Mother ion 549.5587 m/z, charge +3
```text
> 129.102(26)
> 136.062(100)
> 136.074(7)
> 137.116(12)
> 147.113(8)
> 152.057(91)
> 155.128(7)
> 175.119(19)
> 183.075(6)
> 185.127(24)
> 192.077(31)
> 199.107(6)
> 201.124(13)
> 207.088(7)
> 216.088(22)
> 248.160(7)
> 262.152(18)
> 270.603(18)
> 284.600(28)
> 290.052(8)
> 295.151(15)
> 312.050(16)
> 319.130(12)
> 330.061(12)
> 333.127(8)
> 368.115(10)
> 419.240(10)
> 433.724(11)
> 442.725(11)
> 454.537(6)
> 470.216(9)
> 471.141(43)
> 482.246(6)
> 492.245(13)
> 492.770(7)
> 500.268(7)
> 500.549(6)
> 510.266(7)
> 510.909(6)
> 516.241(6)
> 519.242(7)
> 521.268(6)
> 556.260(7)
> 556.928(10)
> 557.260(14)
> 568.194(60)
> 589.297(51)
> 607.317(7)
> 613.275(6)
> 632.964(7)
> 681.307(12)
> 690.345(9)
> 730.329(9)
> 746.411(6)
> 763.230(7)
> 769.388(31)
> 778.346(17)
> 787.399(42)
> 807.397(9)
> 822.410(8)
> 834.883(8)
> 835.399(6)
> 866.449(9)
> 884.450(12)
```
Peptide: HS[Phospho]PS[Phospho]PPPPTPTESR [confident, 99%]
Elemental formula: C64H101N19O28P2
Monoisotopic mass: 1645.6539 Da
Explained intensity: 38%
Bonds covered: 7 of 13
Protein: SWI/SNF complex subunit SMARCC1 (SMARCC1, Q92922)
Protein's organism: Homo sapiens
Neutral mass: 1645.654 Da
Order not fixed by the main ion series: H1-P6, T11-E12
Peak identities: 568.19 (b5-H3PO4), 589.30 (y5), 471.14 (b4-H3PO4), 787.40 (y7), 769.39 (y7-H2O), 284.60 (b5-H3PO4^2+), 175.12 (y1), 262.15 (y2), 295.15 (y5^2+), 492.25 (y4), 884.45 (y8), 442.73 (y8^2+), 433.72 (y8-H2O^2+), 690.35 (y6), 866.45 (y8-H2O), 333.13 (b6-H3PO4^2+), 207.09 (b2-H3PO4), 763.23 (b6), 482.25 (y9-H2O^2+)

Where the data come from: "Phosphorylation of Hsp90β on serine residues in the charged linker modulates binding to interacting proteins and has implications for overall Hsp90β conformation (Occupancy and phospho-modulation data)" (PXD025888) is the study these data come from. Sampled organism(s): Homo sapiens. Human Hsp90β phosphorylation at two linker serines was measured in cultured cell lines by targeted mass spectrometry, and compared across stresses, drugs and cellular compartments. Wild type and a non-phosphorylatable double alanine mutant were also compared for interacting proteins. The spectra were recorded on Orbitrap Fusion.